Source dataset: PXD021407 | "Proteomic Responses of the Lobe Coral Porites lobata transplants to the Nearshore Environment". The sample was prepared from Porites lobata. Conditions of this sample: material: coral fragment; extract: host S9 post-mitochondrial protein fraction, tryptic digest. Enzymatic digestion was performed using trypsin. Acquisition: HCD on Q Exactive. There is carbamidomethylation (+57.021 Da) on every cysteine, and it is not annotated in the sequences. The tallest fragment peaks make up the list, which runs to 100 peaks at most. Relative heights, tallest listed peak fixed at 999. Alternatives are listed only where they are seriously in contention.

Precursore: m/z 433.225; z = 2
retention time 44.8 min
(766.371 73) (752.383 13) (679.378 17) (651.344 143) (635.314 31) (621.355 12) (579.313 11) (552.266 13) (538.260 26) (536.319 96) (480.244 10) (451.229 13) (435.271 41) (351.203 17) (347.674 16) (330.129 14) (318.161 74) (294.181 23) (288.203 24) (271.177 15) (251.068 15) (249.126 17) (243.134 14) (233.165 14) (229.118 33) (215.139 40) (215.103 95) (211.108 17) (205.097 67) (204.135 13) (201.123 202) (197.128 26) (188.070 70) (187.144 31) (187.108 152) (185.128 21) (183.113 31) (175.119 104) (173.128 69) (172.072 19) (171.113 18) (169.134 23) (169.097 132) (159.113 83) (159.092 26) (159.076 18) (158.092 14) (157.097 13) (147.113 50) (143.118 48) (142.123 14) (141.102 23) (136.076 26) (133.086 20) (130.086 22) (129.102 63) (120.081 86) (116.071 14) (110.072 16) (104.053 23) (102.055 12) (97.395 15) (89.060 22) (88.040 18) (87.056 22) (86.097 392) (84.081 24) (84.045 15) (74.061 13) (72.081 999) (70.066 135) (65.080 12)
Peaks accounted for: 175.119 is y1+; 288.203 is y2+; 435.271 is y3+; 536.319 is y4+; 651.344 is y5+; 766.371 is y6+; 215.103 is b2+; 330.129 is b3+; 158.092 is y1-NH3+; 271.177 is y2-NH3+; 187.108 is a2+; 72.081 is Imm-V; 74.061 is Imm-T; 86.097 is Imm-L/I; 88.040 is Imm-D; 120.081 is Imm-F
Candidates, best first: {"VDDTFLR": "99%"}
Modified residues: none | Elemental formula: C38H60N10O13 | Intensity explained: 55% | Bonds covered: 6 of 6 | Protein: EF-hand domain-containing protein (PLOB_00033679, A0ABN8P1D0) | Location: 78-84 | Taxon: Porites lobata | Residues the ladder does not order: none